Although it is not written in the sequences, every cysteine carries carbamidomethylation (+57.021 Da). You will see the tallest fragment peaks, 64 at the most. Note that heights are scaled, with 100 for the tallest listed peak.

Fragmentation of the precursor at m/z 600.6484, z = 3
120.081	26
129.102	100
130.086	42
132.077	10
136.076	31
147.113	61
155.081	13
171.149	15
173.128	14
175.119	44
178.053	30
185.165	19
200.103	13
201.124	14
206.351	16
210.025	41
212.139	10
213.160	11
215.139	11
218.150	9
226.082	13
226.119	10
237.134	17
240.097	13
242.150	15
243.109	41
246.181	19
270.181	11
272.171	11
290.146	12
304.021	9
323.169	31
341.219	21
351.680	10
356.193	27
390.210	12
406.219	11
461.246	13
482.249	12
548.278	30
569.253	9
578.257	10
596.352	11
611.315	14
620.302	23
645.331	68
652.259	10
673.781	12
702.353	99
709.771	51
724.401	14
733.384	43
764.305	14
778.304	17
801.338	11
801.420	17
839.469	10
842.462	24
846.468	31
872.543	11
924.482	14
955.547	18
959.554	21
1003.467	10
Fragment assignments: y1 +R at 175.119 | y3 +SQ at 390.210 | y4 +A at 461.246 | y5 +S at 548.278 | y6 +P at 645.331 | y6^2 at 323.169 | y7 +G at 702.353 | y7^2 at 351.680 | y8 +V at 801.420 | b6 at 611.315 | b7 +I at 724.401
Call: IGPQQSISTSVGPSASQR
Posterior probability: 0.99
Other contenders: -
Monoisotopic mass: 1798.9173 Da; Share of listed intensity explained: 25%; From protein: Ras-related protein Rab-2B (RAB2B, Q8WUD1); Protein's organism: Homo sapiens; Measured neutral mass: 1798.923 Da; Order taken from the database: I1-S6, S8-S10, S16-Q17

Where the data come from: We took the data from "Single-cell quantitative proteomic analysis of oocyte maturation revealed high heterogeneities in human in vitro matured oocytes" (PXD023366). Origin (species): Homo sapiens. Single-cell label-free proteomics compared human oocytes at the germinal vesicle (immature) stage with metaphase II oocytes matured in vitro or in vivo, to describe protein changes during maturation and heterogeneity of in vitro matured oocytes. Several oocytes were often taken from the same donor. The sample: material: oocyte (single cell); time: germinal vesicle stage; treatment: none (immature). Proteins were proteolysed with trypsin. The spectra come from Q Exactive HF, and fragmentation was by HCD.